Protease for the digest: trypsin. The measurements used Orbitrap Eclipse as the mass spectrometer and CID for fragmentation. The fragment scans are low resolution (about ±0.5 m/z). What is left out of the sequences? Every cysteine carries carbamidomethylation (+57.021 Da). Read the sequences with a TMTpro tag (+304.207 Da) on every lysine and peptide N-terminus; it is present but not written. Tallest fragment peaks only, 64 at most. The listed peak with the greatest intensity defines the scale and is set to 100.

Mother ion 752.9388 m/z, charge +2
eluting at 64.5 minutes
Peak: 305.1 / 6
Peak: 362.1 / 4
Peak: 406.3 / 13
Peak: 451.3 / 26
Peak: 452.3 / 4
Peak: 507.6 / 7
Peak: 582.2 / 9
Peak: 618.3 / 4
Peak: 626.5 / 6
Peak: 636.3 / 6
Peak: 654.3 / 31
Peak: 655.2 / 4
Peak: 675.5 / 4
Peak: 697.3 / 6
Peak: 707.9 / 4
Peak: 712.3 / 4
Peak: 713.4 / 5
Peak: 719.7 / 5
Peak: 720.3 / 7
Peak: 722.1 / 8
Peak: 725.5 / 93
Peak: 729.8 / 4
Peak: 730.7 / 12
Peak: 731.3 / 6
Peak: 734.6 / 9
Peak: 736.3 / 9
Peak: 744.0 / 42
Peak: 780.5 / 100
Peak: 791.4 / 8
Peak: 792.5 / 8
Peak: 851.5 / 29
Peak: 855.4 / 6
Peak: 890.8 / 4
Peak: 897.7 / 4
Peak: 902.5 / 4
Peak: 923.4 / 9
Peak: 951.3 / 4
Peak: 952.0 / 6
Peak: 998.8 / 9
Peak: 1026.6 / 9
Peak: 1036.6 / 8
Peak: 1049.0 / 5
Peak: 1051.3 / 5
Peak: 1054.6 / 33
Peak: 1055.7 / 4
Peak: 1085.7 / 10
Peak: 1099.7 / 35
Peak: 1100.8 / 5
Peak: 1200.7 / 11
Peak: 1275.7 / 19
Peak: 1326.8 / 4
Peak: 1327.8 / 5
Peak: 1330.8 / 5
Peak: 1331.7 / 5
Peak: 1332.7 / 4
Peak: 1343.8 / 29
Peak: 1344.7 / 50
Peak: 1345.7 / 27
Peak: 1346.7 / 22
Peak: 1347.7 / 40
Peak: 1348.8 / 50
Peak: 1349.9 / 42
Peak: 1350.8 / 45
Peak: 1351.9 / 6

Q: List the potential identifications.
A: TTFAPTMK - 0.99

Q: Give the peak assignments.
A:
m/z 406.3: b1
m/z 451.3: y1
m/z 452.3: y1 isotope
m/z 582.2: y2
m/z 626.5: a3
m/z 636.3: b3-H2O
m/z 654.3: b3
m/z 655.2: b3 isotope
m/z 725.5: b4
m/z 744.0: precursor-H2O^2+
m/z 780.5: y4
m/z 851.5: y5
m/z 923.4: b6
m/z 998.8: y6
m/z 1036.6: b7-H2O
m/z 1054.6: b7
m/z 1055.7: b7 isotope
m/z 1099.7: y7
m/z 1100.8: y7 isotope